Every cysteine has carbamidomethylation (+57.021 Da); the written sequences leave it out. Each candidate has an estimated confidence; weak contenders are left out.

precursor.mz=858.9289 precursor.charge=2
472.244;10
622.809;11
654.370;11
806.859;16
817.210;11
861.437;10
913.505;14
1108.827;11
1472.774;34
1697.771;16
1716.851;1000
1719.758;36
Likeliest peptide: EDQTSSRPGSLAALER, probability 0.60
Precursor neutral mass: 1715.843 Da
Annotated peaks:
913.505	y9+
1472.774	y14+
1716.851	prec+

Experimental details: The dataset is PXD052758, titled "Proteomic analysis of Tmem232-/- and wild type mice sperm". Biological source: Mus musculus. Sample conditions: material: sperm from caudal epididymis; time: 8 weeks old; multiplexed genotypes: Tmem232 knockout and wild type. Proteolytic enzyme: trypsin. Data acquired on timsTOF Pro. Processing: isotope clusters collapsed and converted to charge 1; other peaks left as measured.